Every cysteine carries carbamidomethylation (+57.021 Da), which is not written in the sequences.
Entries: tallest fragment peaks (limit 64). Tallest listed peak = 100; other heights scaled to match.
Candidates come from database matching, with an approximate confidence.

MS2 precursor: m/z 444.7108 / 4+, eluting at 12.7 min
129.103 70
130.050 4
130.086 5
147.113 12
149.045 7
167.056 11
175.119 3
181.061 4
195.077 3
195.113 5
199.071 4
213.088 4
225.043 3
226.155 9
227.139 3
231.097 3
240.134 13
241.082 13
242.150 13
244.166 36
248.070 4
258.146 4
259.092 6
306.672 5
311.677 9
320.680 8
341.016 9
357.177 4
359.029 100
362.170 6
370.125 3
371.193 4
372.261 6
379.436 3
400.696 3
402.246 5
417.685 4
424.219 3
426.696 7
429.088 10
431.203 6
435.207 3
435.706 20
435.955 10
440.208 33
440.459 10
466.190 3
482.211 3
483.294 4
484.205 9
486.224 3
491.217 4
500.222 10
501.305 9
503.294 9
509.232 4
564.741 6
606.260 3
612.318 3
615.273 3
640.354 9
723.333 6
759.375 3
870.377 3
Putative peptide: EDKEKEEEEEEKPK 90%
Mass error: +1.8 ppm; Matched intensity: 41%; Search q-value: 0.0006; Species: Homo sapiens
Ion assignments:
| m/z | ion |
|---|---|
| 129.103 | y1-H2O+ |
| 130.086 | y1-NH3+ |
| 147.113 | y1+ |
| 226.155 | y2-H2O+ |
| 227.139 | y2-NH3+ |
| 242.150 | y4-H2O++ |
| 244.166 | y2+ |
| 306.672 | y5-H2O++ |
| 371.193 | y6-H2O++ |
| 372.261 | y3+ |
| 440.208 | precursor-H2O++++ |
| 440.459 | precursor-H2O++++ M+1 |
| 483.294 | y4-H2O+ |
| 484.205 | b4-H2O+ |
| 500.222 | b8-H2O++ |
| 501.305 | y4+ |
| 564.741 | b9-H2O++ |
| 870.377 | b7-H2O+ |

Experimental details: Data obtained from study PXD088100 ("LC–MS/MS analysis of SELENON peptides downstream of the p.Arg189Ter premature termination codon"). Source organism: Homo sapiens. Experimental condition: strain: HEK293; material: cultured cells; genotype: expressing wild-type SELENON (FLAG-tagged); treatment: sodium selenite; dose: 1 µM; extract: FLAG immunoprecipitation, gel-separated. Digestion was done with trypsin. Instrument and fragmentation method: Q Exactive, HCD.